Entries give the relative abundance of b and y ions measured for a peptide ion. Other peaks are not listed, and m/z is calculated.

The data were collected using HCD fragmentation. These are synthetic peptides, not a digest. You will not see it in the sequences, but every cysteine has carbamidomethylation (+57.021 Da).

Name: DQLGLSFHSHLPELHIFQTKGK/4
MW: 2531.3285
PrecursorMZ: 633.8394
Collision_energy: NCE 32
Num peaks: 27
147.1128 15 y1
204.1343 25 y2
244.0928 100 b2
332.2292 4 y3
357.1768 8 b3
414.1983 6 b4
433.2769 5 y4
479.7771 17 y8^2
536.3191 23 y9^2
591.3250 12 y15^3
600.8404 7 y10^2
614.3144 5 b6
649.3668 39 y11^2
669.3584 30 y17^3
705.9088 8 y12^2
707.0531 9 y18^3
708.4039 42 y6
726.0602 96 y19^3
763.7549 65 y20^3
774.4383 8 y13^2
817.9543 10 y14^2
821.4880 27 y7
856.4312 4 b15^2
886.4838 18 y15^2
958.5469 12 y8
1003.5340 10 y17^2
1297.7263 15 y11

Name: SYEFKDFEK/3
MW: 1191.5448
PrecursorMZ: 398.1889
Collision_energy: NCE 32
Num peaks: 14
147.1128 82 y1
251.1026 22 b2
276.1554 20 y2
333.6765 10 y5^2
380.1452 5 b3
407.2107 27 y6^2
423.2238 59 y3
471.7320 6 y7^2
538.2507 100 y4
553.2637 11 y8^2
666.3457 57 y5
770.3356 2 b6
813.4141 38 y6
942.4567 12 y7

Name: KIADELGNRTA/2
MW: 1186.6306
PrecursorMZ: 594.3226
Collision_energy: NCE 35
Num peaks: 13
191.1026 3 y2
242.1863 30 b2
313.2234 12 b3
347.2037 6 y3
428.2504 12 b4
461.2467 6 y4
499.2749 6 b9^2
518.2681 36 y5
631.3522 27 y6
760.3948 42 y7
875.4218 33 y8
946.4589 100 y9
1059.5430 6 y10

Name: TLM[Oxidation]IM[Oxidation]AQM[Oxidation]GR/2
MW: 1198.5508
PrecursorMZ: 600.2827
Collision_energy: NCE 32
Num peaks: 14
175.1190 61 y1
215.1390 60 b2
232.1404 24 y2
362.1744 49 b3
363.1571 10 y6^2
379.1758 22 y3
419.6991 12 y7^2
493.2168 23 y8^2
507.2344 27 y4
549.7589 14 y9^2
578.2715 75 y5
725.3069 100 y6
838.3910 76 y7
985.4264 34 y8

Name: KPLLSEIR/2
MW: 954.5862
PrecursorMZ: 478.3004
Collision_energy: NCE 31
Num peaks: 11
175.1190 7 y1
226.1550 6 b2
288.2030 17 y2
339.2391 4 b3
414.2529 17 y7^2
452.3231 3 b4
504.2776 18 y4
617.3617 38 y5
668.3978 4 b6
730.4457 37 y6
827.4985 100 y7

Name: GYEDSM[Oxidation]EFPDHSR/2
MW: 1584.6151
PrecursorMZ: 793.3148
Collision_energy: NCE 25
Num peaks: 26
175.1190 8 y1
221.0921 18 b2
262.1510 16 y2
350.1347 6 b3
399.2099 19 y3
465.1616 6 b4
514.2368 7 y4
517.7216 2 y8^2
552.1936 5 b5
561.2377 22 y9^2
611.2896 100 y5
618.7511 22 y10^2
683.2724 27 y11^2
699.2290 5 b6
758.3580 36 y6
764.8041 5 y12^2
828.2716 10 b7
887.4006 19 y7
975.3400 15 b8
1034.4360 9 y8
1121.4680 10 y9
1187.4198 1 b10
1236.4950 11 y10
1324.4786 5 b11
1365.5376 4 y11
1411.5107 2 b12

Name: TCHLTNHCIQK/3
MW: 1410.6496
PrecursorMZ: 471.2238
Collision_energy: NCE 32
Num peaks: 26
147.1128 58 y1
262.0856 49 b2
274.6467 4 y4^2
275.1714 24 y2
343.1761 35 y5^2
388.2554 21 y3
399.1445 50 b3
400.1976 10 y6^2
432.6927 24 b7^2
450.7214 21 y7^2
507.2635 47 y8^2
512.2286 24 b4
512.7080 65 b8^2
548.2861 62 y4
569.2501 19 b9^2
575.7929 100 y9^2
613.2762 12 b5
633.2794 6 b10^2
655.8082 21 y10^2
685.3450 26 y5
727.3192 14 b6
799.3879 15 y6
864.3781 15 b7
900.4356 43 y7
1013.5197 19 y8
1024.4087 7 b8

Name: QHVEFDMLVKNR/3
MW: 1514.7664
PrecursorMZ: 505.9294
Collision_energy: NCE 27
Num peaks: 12
258.6663 14 y4^2
266.1248 7 b2
289.1619 14 y2
315.2083 14 y5^2
380.7285 64 y6^2
417.2568 57 y3
438.2420 7 y7^2
511.7762 29 y8^2
516.3253 79 y4
576.2975 57 y9^2
625.8317 100 y10^2
629.4093 29 y5